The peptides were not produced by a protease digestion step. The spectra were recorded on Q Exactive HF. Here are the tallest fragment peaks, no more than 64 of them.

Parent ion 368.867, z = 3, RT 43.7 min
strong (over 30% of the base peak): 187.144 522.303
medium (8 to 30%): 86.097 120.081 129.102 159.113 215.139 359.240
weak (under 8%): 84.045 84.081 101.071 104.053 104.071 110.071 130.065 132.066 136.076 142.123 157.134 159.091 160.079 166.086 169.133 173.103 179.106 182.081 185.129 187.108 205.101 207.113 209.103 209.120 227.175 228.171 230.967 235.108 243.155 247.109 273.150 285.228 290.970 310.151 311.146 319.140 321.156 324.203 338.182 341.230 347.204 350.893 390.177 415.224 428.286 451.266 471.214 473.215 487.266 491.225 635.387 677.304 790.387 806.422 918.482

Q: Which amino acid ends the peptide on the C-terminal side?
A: Y, that is, tyrosine.

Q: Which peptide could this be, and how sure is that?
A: SVKIWTAHY (99%)

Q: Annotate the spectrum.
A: {"84.08": "imm(K-NH3)", "86.10": "imm(L/I)", "110.07": "imm(H)", "136.08": "imm(Y)", "159.09": "imm(W)", "159.11": "a2", "182.08": "y1", "187.11": "b2", "319.14": "y2", "390.18": "y3", "428.29": "b4", "473.22": "y4-H2O", "491.23": "y4", "677.30": "y5", "790.39": "y6", "918.48": "y7"}

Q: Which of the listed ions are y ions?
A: y1, y2, y3, y4, y5, y6 and y7.